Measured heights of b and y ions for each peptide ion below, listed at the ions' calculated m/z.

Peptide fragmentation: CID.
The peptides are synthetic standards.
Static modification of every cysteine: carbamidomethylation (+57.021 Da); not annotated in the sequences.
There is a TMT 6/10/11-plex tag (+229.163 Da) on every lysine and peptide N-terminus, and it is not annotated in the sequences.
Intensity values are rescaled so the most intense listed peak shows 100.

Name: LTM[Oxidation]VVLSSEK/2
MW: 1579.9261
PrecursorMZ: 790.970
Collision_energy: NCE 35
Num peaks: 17
343.254 42 b1
376.276 58 y1
444.302 29 b2
505.318 25 y2
591.337 26 b3
592.350 58 y3
679.382 100 y4
690.406 46 b4
792.466 14 y5
891.535 80 y6
902.558 38 b6
989.590 20 b7
990.603 43 y7
1076.622 3 b8
1137.639 14 y8
1205.665 17 b9
1238.686 27 y9

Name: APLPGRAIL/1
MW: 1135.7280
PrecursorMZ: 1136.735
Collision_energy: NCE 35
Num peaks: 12
398.260 12 b2
472.324 4 y4
511.344 100 b3
529.346 3 y5
608.397 6 b4
626.398 51 y6
665.418 12 b5
739.482 4 y7
821.519 94 b6
836.535 85 y8
892.557 51 b7
1005.641 94 b8

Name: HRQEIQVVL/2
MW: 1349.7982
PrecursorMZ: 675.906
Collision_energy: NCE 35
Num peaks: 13
367.229 1 b1
390.719 4 b4++
447.261 3 b5++
511.291 53 b6++
523.330 2 b2
560.825 93 b7++
610.359 100 b8++
651.389 1 b3
780.431 3 b4
893.515 4 b5
984.584 3 y8
1021.574 4 b6
1120.642 5 b7

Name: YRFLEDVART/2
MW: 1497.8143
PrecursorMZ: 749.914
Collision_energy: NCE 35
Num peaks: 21
276.167 1 y2
345.674 12 y6++
347.204 2 y3
393.234 2 b1
402.217 2 y7++
446.272 76 y4
469.768 1 b5++
527.282 13 b6++
549.335 4 b2
561.299 18 y5
576.816 4 b7++
612.335 5 b8++
690.342 100 y6
696.403 2 b3
803.426 2 y7
809.487 2 b4
938.530 18 b5
950.494 6 y8
1053.557 92 b6
1152.625 2 b7
1223.662 4 b8

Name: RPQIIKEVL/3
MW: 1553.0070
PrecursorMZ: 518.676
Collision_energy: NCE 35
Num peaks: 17
231.170 10 y2
306.195 20 b3++
362.737 20 b4++
386.271 50 b1
419.279 20 b5++
483.324 30 b2
584.879 70 y8++
597.908 40 b6++
611.383 10 b3
662.429 100 b7++
711.964 60 b8++
717.471 80 y4
724.467 10 b4
830.555 50 y5
837.551 20 b5
943.639 10 y6
1168.750 10 y8

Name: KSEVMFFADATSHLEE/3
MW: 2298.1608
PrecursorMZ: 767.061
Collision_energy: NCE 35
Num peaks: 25
402.255 33 b3++
451.789 22 b4++
517.309 28 b5++
527.246 22 y4
587.428 11 b1
590.844 67 b6++
614.278 17 y5
664.378 50 b7++
699.896 44 b8++
715.326 11 y6
748.840 11 y13++
757.410 44 b9++
786.363 22 y7
792.928 94 b10++
803.503 6 b3
843.452 89 b11++
886.968 100 b12++
901.390 11 y8
902.571 11 b4
955.498 22 b13++
972.427 17 y9
1012.040 6 b14++
1033.612 6 b5
1076.561 22 b15++
1119.495 11 y10